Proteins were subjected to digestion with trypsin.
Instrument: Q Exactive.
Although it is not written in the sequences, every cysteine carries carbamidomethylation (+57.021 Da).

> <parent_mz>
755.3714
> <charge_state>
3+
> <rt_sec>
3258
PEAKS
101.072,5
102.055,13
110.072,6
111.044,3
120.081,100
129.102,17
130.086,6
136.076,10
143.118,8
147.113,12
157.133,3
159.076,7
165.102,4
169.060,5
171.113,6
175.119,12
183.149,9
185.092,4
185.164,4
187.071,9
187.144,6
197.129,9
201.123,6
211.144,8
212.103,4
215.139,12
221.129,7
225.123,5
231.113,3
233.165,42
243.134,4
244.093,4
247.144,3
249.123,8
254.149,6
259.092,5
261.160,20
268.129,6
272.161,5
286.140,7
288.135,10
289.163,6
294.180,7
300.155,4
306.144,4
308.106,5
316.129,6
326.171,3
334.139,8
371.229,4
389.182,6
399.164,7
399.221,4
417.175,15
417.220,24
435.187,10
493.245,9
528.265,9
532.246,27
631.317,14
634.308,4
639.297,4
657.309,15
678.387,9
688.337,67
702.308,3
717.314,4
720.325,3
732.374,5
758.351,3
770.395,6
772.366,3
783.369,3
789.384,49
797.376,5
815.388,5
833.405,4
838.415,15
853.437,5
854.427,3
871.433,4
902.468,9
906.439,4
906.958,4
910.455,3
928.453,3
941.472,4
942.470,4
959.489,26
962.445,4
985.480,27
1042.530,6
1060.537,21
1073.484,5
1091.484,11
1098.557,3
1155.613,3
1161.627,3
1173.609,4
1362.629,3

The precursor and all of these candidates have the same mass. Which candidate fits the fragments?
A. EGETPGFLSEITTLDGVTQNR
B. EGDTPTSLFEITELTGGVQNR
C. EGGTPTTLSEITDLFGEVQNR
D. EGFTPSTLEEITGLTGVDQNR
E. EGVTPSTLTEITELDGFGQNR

EGFTPSTLEEITGLTGVDQNR, listed as D. b and y ions with a match: 7 for A, 5 for B, 5 for C, 16 for D and 6 for E.

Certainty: confident
Peak assignments:
Q immonium	101.07
a1	102.06
F immonium	120.08
internal GL-CO	143.12
a2	159.08
b2-H2O	169.06
internal GL	171.11
y1	175.12
internal PS	185.09
b2	187.07
internal TL-CO	187.14
internal TL-H2O	197.13
internal TL	215.14
internal FT-CO	221.13
internal LE-H2O	225.12
internal FT-H2O	231.11
internal LE	243.13
internal DQ	244.09
internal FT	249.12
internal ITG-H2O	254.15
internal EE	259.09
internal TPS-H2O	268.13
internal ITG	272.16
internal TPS	286.14
y2	289.16
a3	306.14
b3-H2O	316.13
b3	334.14
internal LTGV	371.23
internal PSTL	399.22
b4-H2O	417.18
y3	417.22
b4	435.19
internal PSTLE	528.27
y5	631.32
internal PSTLEE	657.31
y6	688.34
b7-H2O	702.31
b7	720.33
y7	789.38
b8-H2O	815.39
b8	833.41
y8	902.47
y17-NH3++	906.96
y9-H2O	941.47
y9-NH3	942.47
y9	959.49
b9	962.45
y10-H2O	1042.53
y10	1060.54
b10-H2O	1073.48
b10	1091.48
y11-H2O	1155.61